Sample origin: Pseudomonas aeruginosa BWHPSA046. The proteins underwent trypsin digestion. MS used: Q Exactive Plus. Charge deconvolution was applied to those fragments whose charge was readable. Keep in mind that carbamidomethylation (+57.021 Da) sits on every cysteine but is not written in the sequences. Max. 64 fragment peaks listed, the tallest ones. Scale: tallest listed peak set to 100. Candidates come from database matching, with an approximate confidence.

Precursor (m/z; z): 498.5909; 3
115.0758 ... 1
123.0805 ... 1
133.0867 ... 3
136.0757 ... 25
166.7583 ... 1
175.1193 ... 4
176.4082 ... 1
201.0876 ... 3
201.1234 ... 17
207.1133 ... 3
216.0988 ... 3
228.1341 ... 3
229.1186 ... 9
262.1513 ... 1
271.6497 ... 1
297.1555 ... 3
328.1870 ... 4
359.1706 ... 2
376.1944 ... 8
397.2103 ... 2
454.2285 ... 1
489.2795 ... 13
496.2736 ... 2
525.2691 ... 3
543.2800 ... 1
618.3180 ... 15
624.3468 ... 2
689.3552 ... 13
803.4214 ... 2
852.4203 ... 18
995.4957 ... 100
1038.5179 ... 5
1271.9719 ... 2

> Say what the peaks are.
136.0757 Y immonium; 852.4203 y7; 201.1234 a2; 618.3180 y5; 489.2795 y4; 689.3552 y6; 229.1186 b2; 376.1944 y3; 1038.5179 y9; 328.1870 b3; 175.1193 y1; 525.2691 b5-18; 228.1341 VQ internal; 201.0876 AE internal; 216.0988 QS internal; 359.1706 y3-17; 543.2800 b5; 262.1513 y2

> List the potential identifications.
DLVQSVYAELNSR
Conf.: 0.99

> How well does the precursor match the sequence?
The theoretical m/z is 498.5913, which gives an error of -0.9 ppm.

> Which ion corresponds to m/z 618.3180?
The annotation at m/z 618.3180 is y5, which stands for the last 5 residues (ELNSR), charge 1+.